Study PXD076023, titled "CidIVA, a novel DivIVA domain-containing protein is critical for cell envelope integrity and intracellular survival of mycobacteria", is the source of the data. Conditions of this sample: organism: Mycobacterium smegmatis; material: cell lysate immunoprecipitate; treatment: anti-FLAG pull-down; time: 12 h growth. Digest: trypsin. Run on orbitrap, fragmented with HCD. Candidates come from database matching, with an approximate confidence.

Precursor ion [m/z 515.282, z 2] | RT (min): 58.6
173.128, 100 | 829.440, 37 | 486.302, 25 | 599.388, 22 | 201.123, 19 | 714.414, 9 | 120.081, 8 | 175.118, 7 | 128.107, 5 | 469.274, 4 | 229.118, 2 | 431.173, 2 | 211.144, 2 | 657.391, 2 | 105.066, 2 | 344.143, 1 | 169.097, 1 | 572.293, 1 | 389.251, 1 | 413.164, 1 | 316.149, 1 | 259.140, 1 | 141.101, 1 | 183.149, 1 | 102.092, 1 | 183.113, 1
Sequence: SIDDLPLTR
Match confidence: confident
PTMs: none
Intensity explained: 92%
Cleavages seen: 6 of 8
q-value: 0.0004
Measured neutral mass: 1028.549 Da
Ions assigned: 173.128 is a2; 175.118 is y1; 183.113 is b2-H2O; 183.149 is int. LP-CO; 201.123 is b2; 211.144 is int. LP; 229.118 is int. ID; 259.140 is y2-NH3; 316.149 is b3; 344.143 is int. IDD; 389.251 is y3; 413.164 is b4-H2O; 431.173 is b4; 469.274 is y4-NH3; 486.302 is y4; 599.388 is y5; 714.414 is y6; 829.440 is y7